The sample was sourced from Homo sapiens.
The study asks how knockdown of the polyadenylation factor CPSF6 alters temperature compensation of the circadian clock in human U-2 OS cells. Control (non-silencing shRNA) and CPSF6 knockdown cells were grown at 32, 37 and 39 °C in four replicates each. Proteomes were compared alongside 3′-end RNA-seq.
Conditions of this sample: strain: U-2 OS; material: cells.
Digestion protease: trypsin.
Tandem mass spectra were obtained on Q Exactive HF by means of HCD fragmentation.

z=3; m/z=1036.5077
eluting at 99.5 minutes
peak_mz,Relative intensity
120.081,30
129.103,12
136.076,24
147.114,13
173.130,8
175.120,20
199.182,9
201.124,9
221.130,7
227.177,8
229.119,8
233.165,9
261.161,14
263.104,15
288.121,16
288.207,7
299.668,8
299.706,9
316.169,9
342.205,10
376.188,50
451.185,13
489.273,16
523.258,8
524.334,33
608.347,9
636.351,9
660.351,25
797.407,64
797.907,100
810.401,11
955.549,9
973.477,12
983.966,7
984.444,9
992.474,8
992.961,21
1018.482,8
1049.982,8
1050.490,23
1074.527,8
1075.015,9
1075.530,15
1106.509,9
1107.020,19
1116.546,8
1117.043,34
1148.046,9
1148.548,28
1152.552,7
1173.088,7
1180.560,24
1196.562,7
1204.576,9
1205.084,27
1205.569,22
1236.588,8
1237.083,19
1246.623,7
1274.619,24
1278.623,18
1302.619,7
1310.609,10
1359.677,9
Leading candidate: FDLLFIM[Oxidation]LDQM[Oxidation]DPEQDREISDHVLR - probable
PTMs: oxidation on M7 and oxidation on M11 | Elemental formula: C135H211N35O45S2 | Theoretical neutral mass: 3106.4740 Da | Precursor mass error: +8.8 ppm | Intensity explained: 38% | Bonds covered: 10 of 24 | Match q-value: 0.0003 | Protein: DNA replication licensing factor MCM3 (MCM3, P25205) | Residues: 479-503 | Protein's organism: Homo sapiens | Stretches of unproven order: F1-D2, I6-L8, Q10-D12, P13-D21, H22-V23
Fragment ions:
* 120.08 = imm F
* 175.12 = y1
* 263.10 = b2
* 288.21 = y2
* 342.21 = int(DLL)
* 376.19 = b3
* 489.27 = b4
* 524.33 = y4
* 797.41 = y13++
* 797.91 = y13++ isotope
* 983.97 = y16-NH3++
* 992.47 = y16++
* 1049.98 = y17++
* 1236.59 = y20++
* 1237.08 = y20++ isotope